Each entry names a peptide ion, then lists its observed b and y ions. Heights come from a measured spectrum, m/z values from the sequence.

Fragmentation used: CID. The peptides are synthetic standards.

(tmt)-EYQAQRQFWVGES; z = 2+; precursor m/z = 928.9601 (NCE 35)
359.213; 5% b1 / 503.269; 2% b6 2+ / 522.276; 3% b2 / 567.299; 4% b7 2+ / 568.778; 8% y9 2+ /
640.833; 25% b8 2+ / 650.335; 8% b3 / 668.326; 1% y11 2+ / 721.372; 8% b4 / 724.330; 72% y6 /
733.873; 56% b9 2+ / 749.857; 1% y12 2+ / 783.407; 60% b10 2+ / 811.917; 29% b11 2+ / 849.430; 9% b5 /
852.389; 2% y7 / 876.439; 100% b12 2+ / 1005.531; 6% b6 / 1008.490; 5% y8 / 1133.590; 3% b7 /
1136.548; 3% y9 / 1207.585; 6% y10 / 1280.658; 8% b8 / 1335.644; 4% y11 / 1466.738; 4% b9 /
1498.707; 5% y12

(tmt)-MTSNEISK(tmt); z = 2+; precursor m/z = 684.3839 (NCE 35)
361.211; 47% b1 / 376.276; 42% y1 / 453.758; 1% y6 2+ / 462.258; 28% b2 / 463.308; 83% y2 /
504.282; 3% y7 2+ / 549.290; 20% b3 / 576.392; 77% y3 / 663.333; 91% b4 / 705.434; 18% y4 /
792.376; 100% b5 / 819.477; 33% y5 / 905.460; 51% b6 / 906.509; 65% y6 / 992.492; 27% b7 /
1007.557; 96% y7

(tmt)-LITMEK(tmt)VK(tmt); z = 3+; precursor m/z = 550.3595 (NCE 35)
188.642; 4% y1 2+ / 343.254; 32% b1 / 376.276; 28% y1 / 416.805; 40% y3 2+ / 456.338; 20% b2 /
475.344; 15% y2 / 481.326; 13% y4 2+ / 557.386; 7% b3 / 587.867; 27% b6 2+ / 597.370; 62% y6 2+ /
637.401; 21% b7 2+ / 653.912; 100% y7 2+ / 688.427; 8% b4 / 817.469; 18% b5 / 832.602; 5% y3 /
961.645; 3% y4 / 1092.685; 1% y5 / 1193.733; 1% y6

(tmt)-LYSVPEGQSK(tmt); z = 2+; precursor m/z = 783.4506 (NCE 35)
343.254; 12% b1 / 376.276; 4% y1 / 437.745; 1% y6 2+ / 463.308; 6% y2 / 506.318; 14% b2 /
591.366; 2% y3 / 593.350; 34% b3 / 648.388; 19% y4 / 692.418; 42% b4 / 874.483; 100% y6 /
918.513; 8% b6 / 973.552; 9% y7 / 975.535; 2% b7 / 1060.584; 14% y8 / 1103.593; 3% b8 /
1190.625; 2% b9 / 1223.647; 15% y9

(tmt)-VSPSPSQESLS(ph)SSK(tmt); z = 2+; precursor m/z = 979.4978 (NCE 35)
329.239; 29% b1 / 376.276; 44% y1 / 416.271; 46% b2 / 463.308; 14% y2 / 513.323; 8% b3 /
523.752; 3% y7 2+ / 550.340; 58% y3 / 587.781; 7% y8 2+ / 600.355; 36% b4 / 631.297; 18% y9 2+ /
679.824; 6% y10 2+ / 697.408; 6% b5 / 717.338; 15% y4 / 723.340; 15% y11 2+ / 771.866; 10% y12 2+ /
784.440; 11% b6 / 815.382; 22% y13 2+ / 830.422; 10% y5 / 912.499; 100% b7 / 917.454; 81% y6 /
1041.541; 57% b8 / 1046.497; 5% y7 / 1128.573; 17% b9 / 1174.555; 3% y8 / 1241.657; 27% b10 /
1261.587; 24% y9 / 1358.640; 22% y10 / 1408.656; 2% b11 / 1445.672; 34% y11 / 1495.688; 2% b12 /
1542.725; 20% y12 / 1582.720; 6% b13 / 1629.757; 14% y13